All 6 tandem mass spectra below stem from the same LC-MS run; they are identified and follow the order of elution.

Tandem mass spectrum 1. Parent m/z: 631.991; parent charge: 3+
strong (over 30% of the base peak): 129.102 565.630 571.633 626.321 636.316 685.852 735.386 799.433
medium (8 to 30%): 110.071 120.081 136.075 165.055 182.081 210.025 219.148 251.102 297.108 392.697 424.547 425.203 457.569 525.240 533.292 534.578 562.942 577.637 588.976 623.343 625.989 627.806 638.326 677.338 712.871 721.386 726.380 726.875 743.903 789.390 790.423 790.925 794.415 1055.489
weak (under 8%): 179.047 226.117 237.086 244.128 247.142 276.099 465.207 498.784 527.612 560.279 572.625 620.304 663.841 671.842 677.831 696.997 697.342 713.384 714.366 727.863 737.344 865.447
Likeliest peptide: ERRGRVIEC[Carbamidomethyl]DVVKDY
Est. probability: 0.99
Close rivals: none
Formula: C79H132N26O26S | Calculated mass: 1892.9527 Da | Organism: Homo sapiens
Interpreted peaks:
ion	m/z
y1+	182.08
y2+	297.11
y3+	425.20
y5+	623.34
y10++	620.30
y14+++	588.98
b8++	498.78
b10++	636.32
b11++	685.85
b12++	735.39
b13++	799.43
b10-NH3++	627.81
b11-NH3++	677.34
b12-H2O++	726.38
b13-H2O++	790.42
b13-NH3++	790.93
precursor-H2O+++	625.99
precursor-NH3+++	626.32
internal-KD	244.13
Imm-Y	136.08

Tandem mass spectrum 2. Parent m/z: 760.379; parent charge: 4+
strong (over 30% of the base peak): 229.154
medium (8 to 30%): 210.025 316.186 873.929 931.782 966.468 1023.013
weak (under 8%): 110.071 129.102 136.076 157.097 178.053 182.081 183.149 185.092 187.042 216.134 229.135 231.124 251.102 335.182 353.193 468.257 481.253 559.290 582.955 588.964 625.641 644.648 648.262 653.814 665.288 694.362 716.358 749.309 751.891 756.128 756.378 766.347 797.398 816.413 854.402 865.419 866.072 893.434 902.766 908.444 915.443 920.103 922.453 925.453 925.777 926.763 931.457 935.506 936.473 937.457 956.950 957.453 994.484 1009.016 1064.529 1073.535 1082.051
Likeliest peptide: SKHQNVQLPREGQEDQGLTKDYGNSPL
Est. probability: 0.99
Close rivals: none
Formula: C128H204N40O46 | Calculated mass: 3037.4853 Da | Organism: Homo sapiens
Interpreted peaks:
ion	m/z
y2+	229.15
y3+	316.19
y8+	893.43
y9+	994.48
b2+	216.13
b3+	353.19
b4+	481.25
b6+	694.36
b8+	935.51
b8++	468.26
b13++	751.89
b14++	816.41
b15++	873.93
b15+++	582.96
b16+++	625.64
b17++	966.47
b17+++	644.65
b18++	1023.01
b19++	1073.54
b24+++	908.44
b25+++	937.46
b3-H2O+	335.18
b15-NH3++	865.42
b19-H2O++	1064.53
precursor-NH3++++	756.13
internal-SP-CO	157.10
internal-SP	185.09
Imm-H	110.07
Imm-Y	136.08
precursor-NH3++++ iso1	756.38

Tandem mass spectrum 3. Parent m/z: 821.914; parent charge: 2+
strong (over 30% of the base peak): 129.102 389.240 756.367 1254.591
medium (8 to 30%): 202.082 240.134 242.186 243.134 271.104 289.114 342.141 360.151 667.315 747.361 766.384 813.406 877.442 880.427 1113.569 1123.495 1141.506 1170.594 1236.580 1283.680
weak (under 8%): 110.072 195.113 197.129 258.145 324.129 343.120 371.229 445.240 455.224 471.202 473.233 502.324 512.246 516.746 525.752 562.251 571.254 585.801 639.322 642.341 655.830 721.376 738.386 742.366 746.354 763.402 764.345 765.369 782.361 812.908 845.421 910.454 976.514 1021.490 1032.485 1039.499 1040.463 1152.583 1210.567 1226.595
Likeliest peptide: SNSALGHVNC[Carbamidomethyl]TIKEL
Est. probability: 0.99
Close rivals: none
Formula: C68H115N21O24S | Calculated mass: 1641.8145 Da | Organism: Homo sapiens
Interpreted peaks:
ion	m/z
y3+	389.24
y4+	502.32
y6+	763.40
y7+	877.44
y8+	976.51
y9+	1113.57
y10+	1170.59
y10++	585.80
y11+	1283.68
y11++	642.34
y13++	721.38
b2+	202.08
b3+	289.11
b4+	360.15
b5+	473.23
b7+	667.32
b8+	766.38
b9+	880.43
b10+	1040.46
b11+	1141.51
b11++	571.25
b12+	1254.59
b14++	756.37
y2-H2O+	243.13
y3-H2O+	371.23
y10-H2O+	1152.58
b3-H2O+	271.10
b4-H2O+	342.14
b5-H2O+	455.22
b6-H2O+	512.25
b11-H2O+	1123.50
b11-H2O++	562.25
b12-H2O+	1236.58
b14-H2O++	747.36
a5+	445.24
a7+	639.32
a8+	738.39
a12+	1226.60
precursor-H2O++	812.91
precursor-NH3++	813.41
internal-KE-H2O	240.13
internal-IK	242.19
internal-KE	258.15
Imm-H	110.07

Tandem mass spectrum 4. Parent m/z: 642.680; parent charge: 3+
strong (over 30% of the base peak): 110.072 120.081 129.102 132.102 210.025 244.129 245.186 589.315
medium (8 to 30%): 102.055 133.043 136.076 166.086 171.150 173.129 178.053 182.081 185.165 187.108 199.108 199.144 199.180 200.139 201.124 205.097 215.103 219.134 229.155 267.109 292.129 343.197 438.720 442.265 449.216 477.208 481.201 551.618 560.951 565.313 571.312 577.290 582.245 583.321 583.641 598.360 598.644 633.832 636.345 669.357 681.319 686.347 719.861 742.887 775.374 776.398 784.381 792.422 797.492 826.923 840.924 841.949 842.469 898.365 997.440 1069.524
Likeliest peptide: SGVVVISSKDSVQHQGVSL
Est. probability: 0.90
Close rivals: none
Formula: C82H140N24O29 | Calculated mass: 1925.0218 Da | Organism: Homo sapiens
Interpreted peaks:
ion	m/z
y1+	132.10
y2+	219.13
y10+	1069.52
y13++	686.35
y14++	742.89
y15++	792.42
y16++	841.95
b3+	244.13
b4+	343.20
b5+	442.27
y2-H2O+	201.12
b12-NH3++	571.31
Imm-H	110.07

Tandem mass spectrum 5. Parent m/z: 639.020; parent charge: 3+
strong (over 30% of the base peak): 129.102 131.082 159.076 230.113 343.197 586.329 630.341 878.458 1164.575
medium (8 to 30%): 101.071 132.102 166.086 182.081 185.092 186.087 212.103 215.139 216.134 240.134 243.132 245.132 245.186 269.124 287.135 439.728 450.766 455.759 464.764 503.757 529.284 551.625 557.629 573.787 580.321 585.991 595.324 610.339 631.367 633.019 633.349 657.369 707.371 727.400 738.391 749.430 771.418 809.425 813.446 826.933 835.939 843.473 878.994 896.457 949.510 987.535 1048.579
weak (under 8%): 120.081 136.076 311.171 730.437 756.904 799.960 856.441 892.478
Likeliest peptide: SAASKQNKLEQVEKELL
Est. probability: 0.99
Close rivals: none
Formula: C82H143N23O29 | Calculated mass: 1914.0422 Da | Organism: Homo sapiens
Interpreted peaks:
ion	m/z
y1+	132.10
y2+	245.19
y5+	631.37
y6+	730.44
y8+	987.54
y13++	799.96
y14++	843.47
y15++	878.99
y15+++	586.33
b2+	159.08
b3+	230.11
b9++	464.76
b10++	529.28
b13++	707.37
b14++	771.42
b15++	835.94
b16++	892.48
y12-NH3++	727.40
b3-H2O+	212.10
b9-H2O++	455.76
b15-H2O++	826.93
a2+	131.08
precursor-H2O+++	633.02
precursor-NH3+++	633.35
internal-LE-CO	215.14
internal-SK	216.13
internal-LE	243.13
Imm-Q	101.07

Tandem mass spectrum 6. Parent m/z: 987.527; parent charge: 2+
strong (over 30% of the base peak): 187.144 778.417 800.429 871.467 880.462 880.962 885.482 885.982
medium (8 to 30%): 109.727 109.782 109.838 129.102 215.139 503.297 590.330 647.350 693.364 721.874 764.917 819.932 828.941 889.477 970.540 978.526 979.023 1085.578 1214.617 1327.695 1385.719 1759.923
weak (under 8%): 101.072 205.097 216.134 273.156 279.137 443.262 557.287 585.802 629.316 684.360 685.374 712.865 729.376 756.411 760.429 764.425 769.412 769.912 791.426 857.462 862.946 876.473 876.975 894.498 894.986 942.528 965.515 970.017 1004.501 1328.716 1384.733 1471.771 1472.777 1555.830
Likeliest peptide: TIPTC[Carbamidomethyl]RKLDELGSKGLW
Est. probability: 0.99
Close rivals: none
Formula: C87H144N24O26S | Calculated mass: 1973.0404 Da | Organism: Homo sapiens
Interpreted peaks:
ion	m/z
y1+	205.10
y4+	503.30
y5+	590.33
y6+	647.35
y7+	760.43
y8+	889.48
y9+	1004.50
y15+	1759.92
y15++	880.46
b2+	215.14
b6+	729.38
b7+	857.46
b8+	970.54
b9+	1085.58
b10+	1214.62
b11+	1327.70
b12+	1384.73
b13+	1471.77
b14++	800.43
b15++	828.94
b16++	885.48
y8-H2O+	871.47
b12-NH3++	684.36
b14-H2O++	791.43
b15-H2O++	819.93
b16-H2O++	876.47
b16-NH3++	876.98
a2+	187.14
precursor-H2O++	978.53
precursor-NH3++	979.02
internal-SK	216.13
internal-GSK	273.16
y15++ iso1	880.96
b16++ iso1	885.98
b13+ iso1	1472.78

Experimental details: Biological source: Homo sapiens. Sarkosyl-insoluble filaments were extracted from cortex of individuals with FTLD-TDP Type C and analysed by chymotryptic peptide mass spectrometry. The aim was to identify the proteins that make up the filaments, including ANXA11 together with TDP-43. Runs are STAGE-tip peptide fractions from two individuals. Sample conditions: material: prefrontal cortex, sarkosyl-insoluble filament extract; clinical group: FTLD-TDP type C; extract: sarkosyl-insoluble, chymotrypsin digest; fraction: 3. Peptides were generated by digestion with chymotrypsin. Instrument: Q Exactive Plus; fragmentation: HCD.